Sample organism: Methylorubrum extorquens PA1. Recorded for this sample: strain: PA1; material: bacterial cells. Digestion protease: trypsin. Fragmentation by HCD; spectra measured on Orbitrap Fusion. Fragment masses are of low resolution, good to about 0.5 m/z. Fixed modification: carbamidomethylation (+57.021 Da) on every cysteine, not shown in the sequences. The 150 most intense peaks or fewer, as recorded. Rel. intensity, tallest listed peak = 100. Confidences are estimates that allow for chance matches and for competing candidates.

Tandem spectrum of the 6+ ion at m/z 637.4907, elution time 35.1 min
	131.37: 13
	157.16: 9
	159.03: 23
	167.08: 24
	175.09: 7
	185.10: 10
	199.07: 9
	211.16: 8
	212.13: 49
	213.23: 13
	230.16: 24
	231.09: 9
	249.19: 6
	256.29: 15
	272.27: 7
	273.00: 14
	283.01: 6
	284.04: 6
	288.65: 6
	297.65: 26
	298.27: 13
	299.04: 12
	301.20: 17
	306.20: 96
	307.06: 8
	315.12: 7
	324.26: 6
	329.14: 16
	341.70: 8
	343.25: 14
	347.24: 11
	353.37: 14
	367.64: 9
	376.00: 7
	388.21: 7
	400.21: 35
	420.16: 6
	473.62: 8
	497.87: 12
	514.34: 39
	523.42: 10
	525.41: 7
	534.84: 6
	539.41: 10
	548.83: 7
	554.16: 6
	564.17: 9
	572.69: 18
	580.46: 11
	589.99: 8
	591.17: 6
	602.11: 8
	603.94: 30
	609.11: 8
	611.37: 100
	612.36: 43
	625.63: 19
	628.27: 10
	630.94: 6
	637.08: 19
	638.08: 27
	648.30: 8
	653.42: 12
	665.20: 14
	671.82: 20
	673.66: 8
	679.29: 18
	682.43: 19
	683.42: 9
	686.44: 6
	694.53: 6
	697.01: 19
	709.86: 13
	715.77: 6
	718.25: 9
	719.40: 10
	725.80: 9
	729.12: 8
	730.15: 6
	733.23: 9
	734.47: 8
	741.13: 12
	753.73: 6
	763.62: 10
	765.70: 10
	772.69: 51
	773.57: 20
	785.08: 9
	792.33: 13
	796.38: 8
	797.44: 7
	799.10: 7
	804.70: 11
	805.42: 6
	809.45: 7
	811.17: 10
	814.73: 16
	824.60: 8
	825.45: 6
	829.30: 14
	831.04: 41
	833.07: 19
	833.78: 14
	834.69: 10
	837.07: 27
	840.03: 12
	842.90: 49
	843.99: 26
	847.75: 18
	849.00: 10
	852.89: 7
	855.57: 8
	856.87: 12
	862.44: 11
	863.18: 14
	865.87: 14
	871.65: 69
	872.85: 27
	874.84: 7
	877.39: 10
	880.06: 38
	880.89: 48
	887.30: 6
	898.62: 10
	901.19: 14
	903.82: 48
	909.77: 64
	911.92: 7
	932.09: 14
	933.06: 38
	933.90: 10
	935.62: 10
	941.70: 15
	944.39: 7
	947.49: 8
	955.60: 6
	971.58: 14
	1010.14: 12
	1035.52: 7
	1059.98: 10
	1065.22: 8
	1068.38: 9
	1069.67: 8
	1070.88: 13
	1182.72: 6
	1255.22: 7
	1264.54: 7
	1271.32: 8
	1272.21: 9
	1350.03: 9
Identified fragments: 175.09: y1 +R | 272.27: y2 +P | 329.14: y3 +G | 400.21: y4 +A | 514.34: y5 +N | 611.37: y6 +P | 306.20: y6 2+ | 682.43: y7 +A | 341.70: y7 2+ | 840.03: y16 2+ | 159.03: b2 +AS | 230.16: b3 +A | 301.20: b4 +A | 497.87: b11 2+ | 1264.54: b14 +QAA | 697.01: b15 2+ +Q | 157.16: y1-H2O | 212.13: b3-H2O | 612.36: y6 iso1 | 683.42: y7 iso1
Proposed peptides: {"ASAALSPASTHQAAQQN(+0.98)GHQPSHRPGPEPLLAPNAGPR": "likely, 65%", "ASAALSPASTHQAAQQ(+0.98)NGHQPSHRPGPEPLLAPNAGPR": "unlikely, 5%", "something else": "unlikely, 30%"}
Localization is not certain.
Precursor neutral mass: 3818.901 Da